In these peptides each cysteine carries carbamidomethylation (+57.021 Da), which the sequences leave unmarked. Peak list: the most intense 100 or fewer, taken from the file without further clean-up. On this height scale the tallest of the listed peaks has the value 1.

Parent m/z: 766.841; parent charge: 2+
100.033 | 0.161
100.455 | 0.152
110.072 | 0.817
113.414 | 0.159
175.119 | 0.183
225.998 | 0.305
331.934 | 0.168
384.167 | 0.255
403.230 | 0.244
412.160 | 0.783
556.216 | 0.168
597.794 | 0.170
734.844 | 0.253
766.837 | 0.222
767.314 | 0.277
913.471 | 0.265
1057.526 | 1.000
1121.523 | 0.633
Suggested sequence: [Gln->pyro-Glu]-QYHGSGGVVM[Oxidation]DVER
Confidence in the match: probable
Lower-ranked matches: none in contention
Mods: cyclisation to pyroglutamate on the N-terminus and oxidation on M10 | Formula: C64H97N19O23S | Calculated monoisotopic mass: 1531.6725 Da | Intensity explained: 74% | Cleavages seen: 4 of 13 | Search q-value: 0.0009 | Protein: Transmembrane protein 222 (Tmem222, Q8BVA2) | Protein's organism: Mus musculus
Annotated peaks:
* 110.072 = immonium H
* 175.119 = y(1)
* 384.167 = a(3)
* 403.230 = y(3)
* 412.160 = b(3)
* 556.216 = b(5)
* 734.844 = parent-CH4SO 2+
* 913.471 = y(9)-CH4SO
* 1057.526 = y(11)-CH4SO
* 1121.523 = y(11)

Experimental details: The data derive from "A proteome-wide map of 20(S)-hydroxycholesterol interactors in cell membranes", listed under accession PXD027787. The sample comes from Mus musculus. Recorded for this sample: strain: NIH3T3; material: cell lysate; extract: biotinylated 20(S)-hydroxycholesterol probe pulldown. Protease used: trypsin. For these spectra the fragmentation method was HCD.